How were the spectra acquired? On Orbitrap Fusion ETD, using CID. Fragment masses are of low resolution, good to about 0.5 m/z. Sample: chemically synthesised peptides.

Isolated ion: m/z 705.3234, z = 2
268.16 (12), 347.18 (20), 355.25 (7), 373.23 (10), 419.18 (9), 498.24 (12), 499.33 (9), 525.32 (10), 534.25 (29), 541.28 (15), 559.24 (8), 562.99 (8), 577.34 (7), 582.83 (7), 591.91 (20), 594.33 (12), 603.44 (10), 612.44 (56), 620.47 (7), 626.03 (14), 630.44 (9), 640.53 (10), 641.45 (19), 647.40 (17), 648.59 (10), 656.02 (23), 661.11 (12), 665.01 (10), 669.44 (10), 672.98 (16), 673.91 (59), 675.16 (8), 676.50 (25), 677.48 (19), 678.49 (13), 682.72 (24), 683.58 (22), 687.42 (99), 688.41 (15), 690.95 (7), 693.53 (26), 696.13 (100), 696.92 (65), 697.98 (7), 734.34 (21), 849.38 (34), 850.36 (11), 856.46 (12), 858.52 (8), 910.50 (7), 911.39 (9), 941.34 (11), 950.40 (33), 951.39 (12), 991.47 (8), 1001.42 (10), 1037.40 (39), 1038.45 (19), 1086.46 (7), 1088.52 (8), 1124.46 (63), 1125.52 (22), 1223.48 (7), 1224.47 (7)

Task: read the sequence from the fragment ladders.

A precursor at m/z 705.3234 with charge 2+ means a neutral mass of 1408.632 Da.

y ladder as read from the C-terminus, with water plus a proton (19.018) as the base:
y 419.18: +400.16 = a gap of unknown composition
y 534.25: +115.07 = D
y 647.40: +113.15 = L/I
y 734.34: +86.94 = S
y 849.38: +115.04 = D
y 950.40: +101.02 = T
y 1037.40: +87.00 = S
y 1124.46: +87.06 = S
y 1223.48: +99.02 = V
From the final y ion to the whole peptide (MH+): 186.16 = maybe W, or A + D, or E + G, or S + V; order not shown

b series, N-terminal residue first, counted from a proton (1.007):
b 373.23: +372.22 = tentatively W + W
b 991.47: +618.24 = a gap of unknown composition
The whole peptide (MH+ - H2O) lies 400.16 above the last b ion, matching a gap of unknown composition

Partial sequence: <gap 186.16>VSSTDSLD<gap 400.16>. Each L may be isoleucine.

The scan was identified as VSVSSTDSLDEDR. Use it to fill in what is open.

The gap of 186.16 is VS, calculated 186.100.
The gap of 400.16 is EDR, calculated 400.171.
Peptide mass: 1408.632 Da (calculated).

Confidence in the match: confident
Annotated peaks:
419.18 y3+
534.25 y4+
647.40 y5+
734.34 y6+
849.38 y7+
950.40 y8+
1037.40 y9+
1124.46 y10+
562.99 y10++
1223.48 y11+
612.44 y11++
656.02 y12++
373.23 b4+
991.47 b10+
268.16 b3-H2O+
355.25 b4-H2O+
858.52 b9-H2O+
696.13 precursor-H2O++
850.36 y7+ isotope
951.39 y8+ isotope
1038.45 y9+ isotope
1125.52 y10+ isotope
1224.47 y11+ isotope